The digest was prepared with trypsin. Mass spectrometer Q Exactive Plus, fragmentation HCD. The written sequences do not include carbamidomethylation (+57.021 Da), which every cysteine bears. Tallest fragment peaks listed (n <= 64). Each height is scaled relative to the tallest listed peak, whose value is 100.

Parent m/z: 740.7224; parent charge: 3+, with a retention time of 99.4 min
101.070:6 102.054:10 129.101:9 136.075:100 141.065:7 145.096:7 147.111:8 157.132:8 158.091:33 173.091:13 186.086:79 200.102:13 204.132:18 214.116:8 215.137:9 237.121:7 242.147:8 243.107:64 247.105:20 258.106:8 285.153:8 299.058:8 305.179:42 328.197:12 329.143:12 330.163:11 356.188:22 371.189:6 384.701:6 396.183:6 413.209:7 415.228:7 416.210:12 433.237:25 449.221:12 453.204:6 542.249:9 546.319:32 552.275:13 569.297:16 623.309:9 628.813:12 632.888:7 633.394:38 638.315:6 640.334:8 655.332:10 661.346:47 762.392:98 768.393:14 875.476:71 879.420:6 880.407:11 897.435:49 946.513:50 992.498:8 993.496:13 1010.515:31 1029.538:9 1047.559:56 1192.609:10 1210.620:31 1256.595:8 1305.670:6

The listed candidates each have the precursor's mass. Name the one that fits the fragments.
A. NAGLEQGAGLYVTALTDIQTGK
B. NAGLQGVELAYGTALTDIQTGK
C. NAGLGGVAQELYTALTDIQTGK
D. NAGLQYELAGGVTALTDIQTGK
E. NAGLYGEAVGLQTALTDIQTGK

Answer: C (NAGLGGVAQELYTALTDIQTGK).

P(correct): 99%
Fragment ions: 136.075: immonium Y, 762.392: y7, 186.086: b2, 875.476: y8, 243.107: b3, 1047.559: y10, 946.513: y9, 897.435: b10, 661.346: y6, 305.179: y3, 158.091: a2, 546.319: y5, 1010.515: b11, 1210.620: y11, 433.237: y4, 356.188: b4, 204.132: y2, 569.297: b7, 768.393: b9, 173.091: int TA, 552.275: b7-NH3, 993.496: b11-NH3, 200.102: int AQ, 328.197: a4, 416.210: y4-NH3, 329.143: int AQE, 880.407: b10-NH3, 330.163: int LTD, 1192.609: y11-H2O, 102.054: immonium E, 623.309: b8-NH3, 129.101: y1-H2O, 215.137: int LT, 147.111: y1, 258.106: int QE, 214.116: int GGV, 992.498: b11-H2O, 640.334: b8, 285.153: int GLGG, 242.147: int IQ, 415.228: y4-H2O, 413.209: b5, 145.096: int TA-CO, 101.070: immonium Q, 371.189: int QEL, 396.183: b5-NH3, 453.204: b6-NH3, 879.420: b10-H2O